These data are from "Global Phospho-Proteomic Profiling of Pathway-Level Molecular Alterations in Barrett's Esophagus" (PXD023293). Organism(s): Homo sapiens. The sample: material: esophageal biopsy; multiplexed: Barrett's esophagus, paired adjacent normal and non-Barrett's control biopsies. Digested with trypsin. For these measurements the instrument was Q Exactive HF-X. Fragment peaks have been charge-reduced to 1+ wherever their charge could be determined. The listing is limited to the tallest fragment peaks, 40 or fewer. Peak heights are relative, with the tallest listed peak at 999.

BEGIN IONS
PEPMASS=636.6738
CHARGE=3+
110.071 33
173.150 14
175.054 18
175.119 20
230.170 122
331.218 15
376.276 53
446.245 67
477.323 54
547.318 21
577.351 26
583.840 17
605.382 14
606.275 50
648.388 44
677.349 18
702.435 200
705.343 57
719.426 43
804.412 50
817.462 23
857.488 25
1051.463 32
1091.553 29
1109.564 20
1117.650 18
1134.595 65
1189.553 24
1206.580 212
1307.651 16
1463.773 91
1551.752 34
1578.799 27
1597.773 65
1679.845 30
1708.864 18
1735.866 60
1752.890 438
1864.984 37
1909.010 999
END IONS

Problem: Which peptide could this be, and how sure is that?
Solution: [+229.1629]-TDC[+57.0215]VVMRDPQTK[+229.1629], probability 0.99

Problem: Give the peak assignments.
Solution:
- b8, 1206.580
- y4, 702.435
- tag ion, 230.170
- b2, 446.245
- b4, 705.343
- y2, 477.323
- y1, 376.276
- b5, 804.412
- b3, 606.275
- b7, 1091.553
- b8-NH3, 1189.553
- y5, 817.462
- a4, 677.349
- b1, 331.218
- y3, 605.382

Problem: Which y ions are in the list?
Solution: y1, y2, y3, y4 and y5.

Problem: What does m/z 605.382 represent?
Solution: The peak at m/z 605.382 belongs to y3, i.e. the last 3 residues (QTK), charge 1+.